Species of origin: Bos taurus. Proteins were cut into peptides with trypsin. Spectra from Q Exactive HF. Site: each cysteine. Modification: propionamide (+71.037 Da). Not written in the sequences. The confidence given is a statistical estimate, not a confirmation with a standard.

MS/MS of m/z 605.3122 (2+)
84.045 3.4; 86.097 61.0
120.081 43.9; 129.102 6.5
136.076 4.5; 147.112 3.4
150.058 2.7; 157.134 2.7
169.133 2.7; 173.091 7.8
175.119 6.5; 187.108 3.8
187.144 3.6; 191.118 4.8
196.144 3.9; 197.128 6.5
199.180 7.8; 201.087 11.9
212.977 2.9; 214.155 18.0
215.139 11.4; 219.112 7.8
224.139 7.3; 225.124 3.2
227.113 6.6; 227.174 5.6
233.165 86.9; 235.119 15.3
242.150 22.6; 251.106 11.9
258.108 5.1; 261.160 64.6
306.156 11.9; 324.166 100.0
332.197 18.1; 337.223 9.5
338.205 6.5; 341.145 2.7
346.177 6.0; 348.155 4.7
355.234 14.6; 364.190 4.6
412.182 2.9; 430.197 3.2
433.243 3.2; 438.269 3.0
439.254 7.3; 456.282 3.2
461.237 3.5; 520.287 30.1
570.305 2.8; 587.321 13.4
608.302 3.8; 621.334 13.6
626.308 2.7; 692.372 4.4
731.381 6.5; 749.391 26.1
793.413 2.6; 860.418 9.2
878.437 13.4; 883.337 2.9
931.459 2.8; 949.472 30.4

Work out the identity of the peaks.
y2 +HA: 227.113
y3 +P: 324.166
y5 +PV: 520.287
y6 +T: 621.334
y7 +A: 692.372
y8 +G: 749.391
y9 +E: 878.437
y10 +A: 949.472
b2 +LF: 261.160
b3 +A: 332.197
b4 +E: 461.237
y3-H2O: 306.156
y8-H2O: 731.381
y9-H2O: 860.418
y10-H2O: 931.459
a2: 233.165
a4: 433.243
int. PV-CO: 169.133
int. AT: 173.091
int. FA-CO: 191.118
int. PV: 197.128
int. AE: 201.087
int. FA: 219.112
int. PH: 235.119
int. AEG: 258.108
int. FAE: 348.155
Imm-E-H2O: 84.045
Imm-L/I: 86.097
Imm-F: 120.081

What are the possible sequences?
LFAEGATPVPHA
Confidence: 90%